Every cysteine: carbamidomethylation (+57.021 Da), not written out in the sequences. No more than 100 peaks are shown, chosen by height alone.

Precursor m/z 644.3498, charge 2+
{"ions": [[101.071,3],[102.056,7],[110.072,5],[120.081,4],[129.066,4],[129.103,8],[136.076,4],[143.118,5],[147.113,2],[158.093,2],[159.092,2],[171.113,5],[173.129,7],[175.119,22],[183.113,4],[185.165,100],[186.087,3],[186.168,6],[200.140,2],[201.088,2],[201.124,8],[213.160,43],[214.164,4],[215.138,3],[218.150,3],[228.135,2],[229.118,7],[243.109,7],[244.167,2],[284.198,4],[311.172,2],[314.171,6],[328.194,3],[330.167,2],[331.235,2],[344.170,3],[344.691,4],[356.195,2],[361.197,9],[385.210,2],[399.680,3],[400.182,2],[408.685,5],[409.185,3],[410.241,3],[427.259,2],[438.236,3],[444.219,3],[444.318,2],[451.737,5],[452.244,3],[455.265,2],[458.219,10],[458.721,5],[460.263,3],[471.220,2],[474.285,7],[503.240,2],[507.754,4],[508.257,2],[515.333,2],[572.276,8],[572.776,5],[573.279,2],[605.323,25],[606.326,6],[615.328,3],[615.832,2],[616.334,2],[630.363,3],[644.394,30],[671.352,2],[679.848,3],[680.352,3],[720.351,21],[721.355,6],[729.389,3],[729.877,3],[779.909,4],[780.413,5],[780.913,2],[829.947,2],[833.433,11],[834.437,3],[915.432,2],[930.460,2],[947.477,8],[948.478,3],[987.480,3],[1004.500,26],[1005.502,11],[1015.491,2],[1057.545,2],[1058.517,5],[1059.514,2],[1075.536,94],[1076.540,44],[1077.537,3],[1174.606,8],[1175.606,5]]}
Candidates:
1) IVAGNLDMLWR [confident, 99%]
Monoisotopic mass: 1286.6805 Da
Mass error: +3.5 ppm
Intensity explained: 71%
Bonds covered: 10 of 10
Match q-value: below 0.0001
Interpreted peaks: y1+ 175.12 | y2+ 361.20 | y3+ 474.29 | y4+ 605.32 | y5+ 720.35 | y6+ 833.43 | y7+ 947.48 | y8+ 1004.50 | y9+ 1075.54 | y10+ 1174.61 | b2+ 213.16 | b3+ 284.20 | b5+ 455.27 | y1-NH3+ 158.09 | y2-NH3+ 344.17 | y7-NH3+ 930.46 | y8-NH3+ 987.48 | y9-NH3+ 1058.52 | b5-NH3+ 438.24 | a2+ 185.17 | int(AG-CO) 101.07 | int(AG) 129.07 | int(VA-CO) 143.12 | int(VA) 171.11 | int(NL-CO) 200.14 | int(LD-CO) 201.12 | int(NL) 228.14 | int(LD) 229.12 | int(AGN) 243.11 | int(AGNL) 356.20 | int(GNLD) 400.18 | immonium W 159.09 | a2+ isotope 186.17 | b2+ isotope 214.16 | y4+ isotope 606.33 | y5+ isotope 721.36 | y6+ isotope 834.44 | y7+ isotope 948.48 | y8+ isotope 1005.50 | y9-NH3+ isotope 1059.51 | y9+ isotope 1076.54 | y9+ 2nd isotope 1077.54 | y10+ isotope 1175.61

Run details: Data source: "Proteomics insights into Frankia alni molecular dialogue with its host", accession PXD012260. Source organism: Frankia alni ACN14a. Proteomic profiling of the nitrogen-fixing actinobacterium Frankia alni ACN14a to define proteins involved in its molecular dialogue with its actinorhizal plant host. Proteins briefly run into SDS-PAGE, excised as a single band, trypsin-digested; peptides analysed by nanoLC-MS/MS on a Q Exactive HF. The protein sample was treated with trypsin for digestion.